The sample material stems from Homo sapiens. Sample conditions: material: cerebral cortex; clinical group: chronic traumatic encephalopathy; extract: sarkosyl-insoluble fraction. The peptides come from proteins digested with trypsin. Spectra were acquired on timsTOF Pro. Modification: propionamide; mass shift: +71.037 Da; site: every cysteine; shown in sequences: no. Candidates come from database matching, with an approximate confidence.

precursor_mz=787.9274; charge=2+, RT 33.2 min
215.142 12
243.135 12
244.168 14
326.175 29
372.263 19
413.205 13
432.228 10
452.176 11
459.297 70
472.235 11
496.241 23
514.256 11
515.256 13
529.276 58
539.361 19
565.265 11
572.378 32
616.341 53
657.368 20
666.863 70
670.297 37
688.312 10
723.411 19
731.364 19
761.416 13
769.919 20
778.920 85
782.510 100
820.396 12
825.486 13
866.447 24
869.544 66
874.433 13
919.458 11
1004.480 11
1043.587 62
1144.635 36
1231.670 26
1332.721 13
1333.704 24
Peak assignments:
244.168	y2
372.263	y3
459.297	y4
572.378	y5
782.510	y7
869.544	y8
1043.587	y9
1144.635	y10
1231.670	y11
616.341	y11(2+)
1332.721	y12
666.863	y12(2+)
723.411	y13(2+)
243.135	b2
326.175	b3-H2O
413.205	b4-H2O
514.256	b5-H2O
215.142	a2
778.920	p-H2O(2+)
Best match: ELTSTCSPIISKPK
Estimated probability: 99%
Molecular formula: C68H119N17O23S
Calculated mass: 1573.8385 Da
Explained intensity: 66%
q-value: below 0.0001
Source protein: Heat shock 70 kDa protein 4 (HSPA4, P34932)
Location: 774-787
Protein's organism: Homo sapiens
Measured neutral mass: 1573.840 Da
Residues the ladder does not order: P8-I9, P13-K14